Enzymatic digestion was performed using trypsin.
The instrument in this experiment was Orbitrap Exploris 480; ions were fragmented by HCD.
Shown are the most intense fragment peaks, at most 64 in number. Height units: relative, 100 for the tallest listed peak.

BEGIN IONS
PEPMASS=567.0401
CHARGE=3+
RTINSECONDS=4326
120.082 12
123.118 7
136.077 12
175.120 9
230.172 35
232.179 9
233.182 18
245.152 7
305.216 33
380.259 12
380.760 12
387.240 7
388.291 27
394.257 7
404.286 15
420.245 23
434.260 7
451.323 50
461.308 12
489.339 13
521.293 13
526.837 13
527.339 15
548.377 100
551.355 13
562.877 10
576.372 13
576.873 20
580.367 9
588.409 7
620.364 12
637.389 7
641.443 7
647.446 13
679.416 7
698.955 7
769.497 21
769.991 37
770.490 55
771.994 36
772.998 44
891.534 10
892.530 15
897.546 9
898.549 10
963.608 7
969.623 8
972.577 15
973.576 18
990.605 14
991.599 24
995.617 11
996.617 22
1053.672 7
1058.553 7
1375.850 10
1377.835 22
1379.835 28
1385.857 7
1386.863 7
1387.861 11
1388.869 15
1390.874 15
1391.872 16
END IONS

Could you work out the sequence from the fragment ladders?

The 3+ precursor at m/z 567.0401 corresponds to a neutral mass of 1698.098 Da.

The y-ion series, read from the C-terminus, with a start of 19.018 (water plus a proton):
y1 451.323: +432.305 = K(+304.21)
y2 548.377: +97.054 = P
y3 647.446: +99.069 = V
From the final y ion to the whole peptide (MH+): 1051.66 = an open gap

With a proton (1.007) as the starting point, the b ladder from the N-terminus reads:
b1 420.245: +419.238 = D with the terminal +304.21
b2 521.293: +101.048 = T
b3 620.364: +99.071 = V

Across the two ladders, b 620.364 to the complement of y 647.446: 432.30 = K(+304.21)

This spectrum was matched to [+304.2071]-DTVK[+304.2071]VPK[+304.2071], which has a computed mass of 1698.086 Da.

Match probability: 0.99
Peak labels: {"305.22": "cleaved tag", "420.25": "b1", "451.32": "y1", "521.29": "b2", "526.84": "b4 2+", "527.34": "b4 2+ 13C", "548.38": "y2", "576.37": "b5 2+", "620.36": "b3", "647.45": "y3"}